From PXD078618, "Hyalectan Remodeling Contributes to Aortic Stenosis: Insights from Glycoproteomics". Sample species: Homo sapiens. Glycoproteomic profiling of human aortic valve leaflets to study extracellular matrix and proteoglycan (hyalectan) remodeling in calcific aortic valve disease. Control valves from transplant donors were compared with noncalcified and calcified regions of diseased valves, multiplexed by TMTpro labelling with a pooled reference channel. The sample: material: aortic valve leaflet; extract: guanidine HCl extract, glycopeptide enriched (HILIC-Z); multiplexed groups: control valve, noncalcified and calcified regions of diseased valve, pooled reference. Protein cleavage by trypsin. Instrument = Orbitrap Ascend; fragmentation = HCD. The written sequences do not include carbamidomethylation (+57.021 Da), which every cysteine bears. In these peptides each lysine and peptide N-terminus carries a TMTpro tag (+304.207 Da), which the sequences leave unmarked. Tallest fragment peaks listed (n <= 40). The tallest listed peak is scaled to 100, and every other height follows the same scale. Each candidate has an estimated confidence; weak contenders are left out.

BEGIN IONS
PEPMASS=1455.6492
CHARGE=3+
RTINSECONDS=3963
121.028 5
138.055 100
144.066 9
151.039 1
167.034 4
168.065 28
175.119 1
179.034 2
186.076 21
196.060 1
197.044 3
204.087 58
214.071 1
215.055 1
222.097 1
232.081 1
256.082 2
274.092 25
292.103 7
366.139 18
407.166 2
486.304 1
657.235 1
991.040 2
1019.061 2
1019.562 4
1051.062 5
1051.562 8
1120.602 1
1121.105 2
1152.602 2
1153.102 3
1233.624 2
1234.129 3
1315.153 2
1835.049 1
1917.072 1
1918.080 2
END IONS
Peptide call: M(ox)IENGSLSFLPTLR carrying about 2467 Da of N-glycan of unsettled composition (good, 90%)
Fragment annotation: [(138.055, "HexNAc fragment oxonium"), (144.066, "HexNAc fragment oxonium"), (168.065, "HexNAc-2H2O oxonium"), (175.119, "y1"), (186.076, "HexNAc-H2O oxonium"), (204.087, "HexNAc oxonium"), (366.139, "HexHexNAc oxonium"), (486.304, "y4"), (1051.062, "Y1 2+"), (1051.562, "Y1 2+ 13C"), (1152.602, "b8"), (1233.624, "Y3 2+"), (1234.129, "Y3 2+ 13C")]